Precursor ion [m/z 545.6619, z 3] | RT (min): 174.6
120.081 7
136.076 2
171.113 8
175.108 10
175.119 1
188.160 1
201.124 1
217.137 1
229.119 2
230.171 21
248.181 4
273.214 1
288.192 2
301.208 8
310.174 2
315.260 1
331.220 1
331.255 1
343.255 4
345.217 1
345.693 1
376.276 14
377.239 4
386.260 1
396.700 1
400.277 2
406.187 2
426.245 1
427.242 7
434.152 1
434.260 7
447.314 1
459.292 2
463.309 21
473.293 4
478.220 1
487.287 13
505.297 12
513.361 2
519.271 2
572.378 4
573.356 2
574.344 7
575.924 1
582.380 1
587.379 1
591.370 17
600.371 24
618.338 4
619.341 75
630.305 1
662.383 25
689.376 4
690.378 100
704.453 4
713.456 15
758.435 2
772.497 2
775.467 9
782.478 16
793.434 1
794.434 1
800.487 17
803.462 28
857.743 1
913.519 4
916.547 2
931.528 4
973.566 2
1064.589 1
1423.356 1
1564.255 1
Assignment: [TMT6plex]-AWLLSMIQSK[TMT6plex]
Chance of being right: 99%
Elemental formula: C70[13C]8H129N15[15N]2O18S
Monoisotopic mass: 1633.9631 Da
Precursor mass error: +0.5 ppm
Matched intensity: 35%
Bonds covered: 9 of 9
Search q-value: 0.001
Protein match: Nuclear RNA export factor 1 (NXF1, Q9UBU9)
Position in protein: 133-142
Measured neutral mass: 1633.964 Da
Order not fixed by the main ion series: none
Annotated peaks: 230.171 -> whole tag, 273.214 -> a1, 301.208 -> b1, 376.276 -> y1, 459.292 -> a2, 463.309 -> y2, 487.287 -> b2, 572.378 -> a3, 573.356 -> y3-H2O, 574.344 -> y3-NH3, 591.370 -> y3, 600.371 -> b3, 704.453 -> y4, 713.456 -> b4, 772.497 -> a5, 782.478 -> b5-H2O, 800.487 -> b5, 913.519 -> b6-H2O, 931.528 -> b6

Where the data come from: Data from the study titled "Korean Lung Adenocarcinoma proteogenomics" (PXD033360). Origin (species): Homo sapiens. The sample: material: lung tissue; clinical group: never-smoker lung adenocarcinoma without EGFR or ALK alteration; extract: tryptic peptides, high-pH reversed-phase fraction, global proteome; fraction: 20. Proteins were digested with trypsin. Recorded with HCD fragmentation (instrument: Q Exactive).